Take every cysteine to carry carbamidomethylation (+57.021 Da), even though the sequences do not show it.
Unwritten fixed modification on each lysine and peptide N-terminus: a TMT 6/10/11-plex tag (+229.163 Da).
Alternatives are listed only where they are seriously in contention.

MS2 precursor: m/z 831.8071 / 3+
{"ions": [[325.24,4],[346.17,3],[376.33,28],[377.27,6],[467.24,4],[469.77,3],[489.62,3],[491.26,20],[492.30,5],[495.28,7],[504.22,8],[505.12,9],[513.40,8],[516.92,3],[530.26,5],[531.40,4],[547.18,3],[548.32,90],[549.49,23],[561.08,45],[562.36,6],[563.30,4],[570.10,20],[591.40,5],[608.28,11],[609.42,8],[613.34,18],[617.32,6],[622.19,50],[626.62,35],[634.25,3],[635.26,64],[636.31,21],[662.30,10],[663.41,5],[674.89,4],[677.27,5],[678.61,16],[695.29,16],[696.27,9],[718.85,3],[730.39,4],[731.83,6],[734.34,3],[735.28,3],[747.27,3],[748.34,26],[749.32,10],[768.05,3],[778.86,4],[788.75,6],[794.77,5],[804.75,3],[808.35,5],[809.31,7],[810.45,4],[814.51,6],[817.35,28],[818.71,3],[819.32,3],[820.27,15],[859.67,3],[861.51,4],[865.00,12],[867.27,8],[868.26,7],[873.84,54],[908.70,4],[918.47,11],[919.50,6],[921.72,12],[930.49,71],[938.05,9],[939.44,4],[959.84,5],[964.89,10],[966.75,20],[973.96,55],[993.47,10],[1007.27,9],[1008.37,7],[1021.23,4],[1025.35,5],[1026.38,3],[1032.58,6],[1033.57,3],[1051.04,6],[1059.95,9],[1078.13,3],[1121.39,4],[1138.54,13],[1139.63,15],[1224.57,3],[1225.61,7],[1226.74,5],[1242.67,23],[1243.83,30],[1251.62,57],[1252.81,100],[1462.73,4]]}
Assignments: y1+ at 376.33, y2+ at 491.26, y3+ at 548.32, y4+ at 635.26, y5+ at 748.34, y6+ at 861.51, y7+ at 918.47, y8+ at 1032.58, y10+ at 1242.67, y10++ at 622.19, y11++ at 678.61, b4+ at 662.30, b5+ at 809.31, b8+ at 1138.54, b9+ at 1251.62, b9++ at 626.62, b10++ at 674.89, b13++ at 817.35, b14++ at 873.84, b15++ at 930.49, b16++ at 973.96, b18++ at 1059.95, y3-H2O+ at 530.26, y5-H2O+ at 730.39, y10-NH3++ or y10-H2O++ at 613.34, y3+ M+1 at 549.49, y4+ M+1 at 636.31, b4+ M+1 at 663.41, y5+ M+1 at 749.32, b5+ M+1 at 810.45, y7+ M+1 at 919.50, y8+ M+1 at 1033.57
Match: FDGIFESLLPINGLLSGDK (prob. 99%)
Molecular formula: C110[13C]8H187N23[15N]2O33; Mass error: +2.5 ppm; Matched intensity: 57%; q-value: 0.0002; Protein's organism: Homo sapiens

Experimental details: Sample origin: Homo sapiens. Conditions of this sample: material: cells (streptavidin-enriched proximity-labeled proteins); genotype: doxycycline-inducible AT1R-APEX overexpression; extract: biotin-streptavidin enrichment; method: TMT multiplexed labeling, Orbitrap. Digestion was done with trypsin. Fragmentation used: CID. Fragment m/z values are accurate only to about 0.5.